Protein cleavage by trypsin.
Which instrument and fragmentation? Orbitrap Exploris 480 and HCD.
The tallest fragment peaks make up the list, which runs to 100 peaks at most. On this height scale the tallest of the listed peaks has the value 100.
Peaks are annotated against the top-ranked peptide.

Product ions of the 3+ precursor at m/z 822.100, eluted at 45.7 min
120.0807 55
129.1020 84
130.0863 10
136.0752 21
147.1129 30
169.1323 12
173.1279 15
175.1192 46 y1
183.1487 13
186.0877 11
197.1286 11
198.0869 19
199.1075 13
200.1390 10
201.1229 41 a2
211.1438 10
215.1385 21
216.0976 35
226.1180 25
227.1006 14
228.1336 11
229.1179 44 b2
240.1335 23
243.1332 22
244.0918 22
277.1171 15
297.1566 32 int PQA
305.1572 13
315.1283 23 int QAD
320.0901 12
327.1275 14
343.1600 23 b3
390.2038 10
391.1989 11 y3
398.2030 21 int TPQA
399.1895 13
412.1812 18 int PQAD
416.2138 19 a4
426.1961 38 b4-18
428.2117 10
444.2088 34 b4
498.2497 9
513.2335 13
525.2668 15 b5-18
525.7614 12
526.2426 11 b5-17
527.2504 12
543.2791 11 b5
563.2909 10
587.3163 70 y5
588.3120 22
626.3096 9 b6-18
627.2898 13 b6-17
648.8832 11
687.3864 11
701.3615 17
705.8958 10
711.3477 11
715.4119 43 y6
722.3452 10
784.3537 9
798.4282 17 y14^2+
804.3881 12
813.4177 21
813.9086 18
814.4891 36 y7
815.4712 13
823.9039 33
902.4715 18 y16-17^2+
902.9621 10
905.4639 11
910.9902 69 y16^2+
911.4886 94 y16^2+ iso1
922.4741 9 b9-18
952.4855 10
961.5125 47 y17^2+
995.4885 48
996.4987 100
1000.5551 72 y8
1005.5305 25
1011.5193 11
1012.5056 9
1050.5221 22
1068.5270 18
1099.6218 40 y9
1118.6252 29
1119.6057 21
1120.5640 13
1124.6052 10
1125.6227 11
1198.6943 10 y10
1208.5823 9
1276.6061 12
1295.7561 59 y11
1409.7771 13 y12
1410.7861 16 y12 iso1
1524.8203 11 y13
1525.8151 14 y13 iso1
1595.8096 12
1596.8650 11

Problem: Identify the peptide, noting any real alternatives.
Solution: VENTVTPQADNPVVWVKPVTDR (99%)

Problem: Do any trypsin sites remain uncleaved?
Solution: Missed sites: 0.

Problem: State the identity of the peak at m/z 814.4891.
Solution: That peak, m/z 814.4891, is y7: the last 7 residues (VKPVTDR), charge 1+.

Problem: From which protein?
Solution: AT4g34920/F11I11_160 (T11I11.160, Q9SW43), residues 248 to 269 (not unique: other genes encoding it, 2).